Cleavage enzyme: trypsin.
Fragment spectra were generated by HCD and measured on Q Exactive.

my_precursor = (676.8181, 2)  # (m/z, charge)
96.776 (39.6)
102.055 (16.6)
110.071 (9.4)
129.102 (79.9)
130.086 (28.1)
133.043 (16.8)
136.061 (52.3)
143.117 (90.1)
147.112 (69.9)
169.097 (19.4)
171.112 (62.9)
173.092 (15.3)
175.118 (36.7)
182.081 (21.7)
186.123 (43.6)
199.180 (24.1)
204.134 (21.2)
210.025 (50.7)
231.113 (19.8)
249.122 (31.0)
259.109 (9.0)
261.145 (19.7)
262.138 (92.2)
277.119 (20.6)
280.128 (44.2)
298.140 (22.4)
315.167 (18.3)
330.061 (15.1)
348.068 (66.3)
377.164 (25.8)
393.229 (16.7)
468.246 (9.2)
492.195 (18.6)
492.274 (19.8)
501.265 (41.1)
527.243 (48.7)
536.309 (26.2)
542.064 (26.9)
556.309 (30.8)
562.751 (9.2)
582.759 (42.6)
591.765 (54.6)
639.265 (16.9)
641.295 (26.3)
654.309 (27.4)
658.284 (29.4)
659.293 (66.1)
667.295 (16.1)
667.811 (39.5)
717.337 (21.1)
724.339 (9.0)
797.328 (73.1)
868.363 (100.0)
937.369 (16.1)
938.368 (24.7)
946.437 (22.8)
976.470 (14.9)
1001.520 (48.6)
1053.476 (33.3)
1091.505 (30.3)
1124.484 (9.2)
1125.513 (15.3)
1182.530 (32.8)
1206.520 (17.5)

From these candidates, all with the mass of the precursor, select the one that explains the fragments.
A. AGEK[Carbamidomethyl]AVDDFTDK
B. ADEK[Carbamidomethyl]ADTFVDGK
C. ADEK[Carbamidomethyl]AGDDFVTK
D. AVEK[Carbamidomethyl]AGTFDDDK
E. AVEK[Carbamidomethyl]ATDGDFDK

D, which is AVEK[Carbamidomethyl]AGTFDDDK. Per candidate, the matched b and y ions number 5 for A, 4 for B, 4 for C, 17 for D and 13 for E.

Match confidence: 90%
Interpreted peaks: 102.055 is E immonium; 129.102 is y1-H2O; 130.086 is y1-NH3; 143.117 is a2; 147.112 is y1; 171.112 is b2; 231.113 is int(TF-H2O); 249.122 is int(TF); 262.138 is y2; 315.167 is int(EK[Carbamidomethyl]); 377.164 is y3; 468.246 is b4-NH3; 492.195 is y4; 527.243 is y9++; 556.309 is b5; 582.759 is y10-H2O++; 591.765 is y10++; 639.265 is y5; 641.295 is y11++; 667.811 is parent-H2O++; 797.328 is y7; 868.363 is y8; 976.470 is b9; 1053.476 is y9; 1091.505 is b10; 1182.530 is y10; 1206.520 is b11